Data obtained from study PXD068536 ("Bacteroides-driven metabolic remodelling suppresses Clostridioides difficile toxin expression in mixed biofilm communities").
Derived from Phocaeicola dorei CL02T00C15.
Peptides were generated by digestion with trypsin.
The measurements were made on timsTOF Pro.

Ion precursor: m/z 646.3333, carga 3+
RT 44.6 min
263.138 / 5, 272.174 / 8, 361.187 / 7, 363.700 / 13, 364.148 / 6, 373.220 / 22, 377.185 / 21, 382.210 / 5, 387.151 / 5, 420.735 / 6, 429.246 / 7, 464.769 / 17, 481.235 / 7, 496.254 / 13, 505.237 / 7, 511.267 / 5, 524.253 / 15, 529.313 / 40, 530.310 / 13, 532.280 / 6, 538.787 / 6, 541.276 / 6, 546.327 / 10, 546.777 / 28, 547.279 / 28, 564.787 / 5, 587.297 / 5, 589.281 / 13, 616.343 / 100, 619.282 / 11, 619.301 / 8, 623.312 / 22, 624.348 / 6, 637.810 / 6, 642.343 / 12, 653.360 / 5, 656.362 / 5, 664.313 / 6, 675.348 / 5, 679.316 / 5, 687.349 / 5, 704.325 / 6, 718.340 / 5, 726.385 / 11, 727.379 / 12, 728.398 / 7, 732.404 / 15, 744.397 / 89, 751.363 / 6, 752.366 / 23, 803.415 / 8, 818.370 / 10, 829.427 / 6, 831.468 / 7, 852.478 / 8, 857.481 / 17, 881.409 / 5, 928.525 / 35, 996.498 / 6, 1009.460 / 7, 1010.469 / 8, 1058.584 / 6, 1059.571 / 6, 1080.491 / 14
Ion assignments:
272.174 → y2
373.220 → y3
529.313 → y5
616.343 → y6
744.397 → y7
857.481 → y8
429.246 → y8^2
928.525 → y9
464.769 → y9^2
263.138 → b2
377.185 → b3
524.253 → b4
623.312 → b5
752.366 → b6
881.409 → b7
1009.460 → b8
1080.491 → b9
726.385 → y7-H2O
727.379 → y7-NH3
363.700 → y7-H2O^2
420.735 → y8-NH3^2
829.427 → y15-NH3^2
496.254 → a4
361.187 → internal VNF
387.151 → internal EEQ
1010.469 → b8 isotope
Suggested sequence: YVNFVEEQAIQSGVTPR
Conf.: confident
Also possible: nothing close
Elemental formula: C86H133N23O28
Mass error: +4.7 ppm
Cleavages seen: 13 of 16
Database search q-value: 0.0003
Measured neutral mass: 1935.978 Da
Stretches of unproven order: Y1-V2, G13-V14, P16-R17